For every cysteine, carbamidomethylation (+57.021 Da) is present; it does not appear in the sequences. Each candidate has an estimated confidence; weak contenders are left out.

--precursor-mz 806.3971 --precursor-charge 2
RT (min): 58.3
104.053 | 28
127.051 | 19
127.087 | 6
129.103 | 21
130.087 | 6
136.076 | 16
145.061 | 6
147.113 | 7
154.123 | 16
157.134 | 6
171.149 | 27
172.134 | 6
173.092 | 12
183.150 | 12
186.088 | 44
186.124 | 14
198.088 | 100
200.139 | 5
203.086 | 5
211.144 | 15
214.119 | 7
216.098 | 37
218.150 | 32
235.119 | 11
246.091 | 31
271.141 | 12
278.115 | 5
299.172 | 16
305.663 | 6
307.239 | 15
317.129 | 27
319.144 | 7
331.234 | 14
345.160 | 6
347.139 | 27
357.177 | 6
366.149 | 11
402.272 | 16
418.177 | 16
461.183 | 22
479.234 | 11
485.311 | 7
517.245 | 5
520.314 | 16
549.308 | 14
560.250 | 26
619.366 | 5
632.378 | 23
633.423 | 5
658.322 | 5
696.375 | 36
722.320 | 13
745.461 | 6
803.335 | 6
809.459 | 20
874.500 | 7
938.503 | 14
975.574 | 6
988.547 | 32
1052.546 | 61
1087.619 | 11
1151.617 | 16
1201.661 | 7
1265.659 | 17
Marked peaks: y1 at 147.113, y2 at 218.150, y3 at 331.234, y4 at 402.272, y5 at 549.308, y6 at 696.375, y7 at 809.459, y8 at 938.503, y9 at 1052.546, y10 at 1151.617, y11 at 1265.659, b1 at 145.061, b2 at 216.098, b3 at 347.139, b4 at 461.183, b5 at 560.250, b7 at 803.335, y1-H2O at 129.103, y1-NH3 at 130.087, y2-H2O at 200.139, y5-CH4SO at 485.311, y6-CH4SO at 632.378, y7-CH4SO at 745.461, y8-CH4SO at 874.500, y9-CH4SO at 988.547, y10-CH4SO at 1087.619, y11-CH4SO at 1201.661, b2-H2O at 198.088, a3 at 319.144, int NV-CO at 186.124, int AM at 203.086, int NV at 214.119, int MN at 246.091, int AMN at 317.129, int MNV at 345.160, int NEI at 357.177, int FM[Oxidation]A at 366.149, int IFM[Oxidation]A at 479.234, immonium M at 104.053
Leading candidate: [Carbamyl]-TAMNVNEIFM[Oxidation]AIAK, 90%
PTMs: carbamylation on the N-terminus and oxidation on M10
Formula: C69H114N18O22S2
Bond coverage: 13 of 13
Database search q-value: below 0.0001
From protein: Ras-related protein Rab-5C (Rab5c, P35278)
Residues: 167-180
Species: Mus musculus

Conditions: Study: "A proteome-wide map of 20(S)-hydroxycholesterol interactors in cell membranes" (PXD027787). The sample under study is from Mus musculus. The digesting enzyme was trypsin. Ions fragmented via HCD.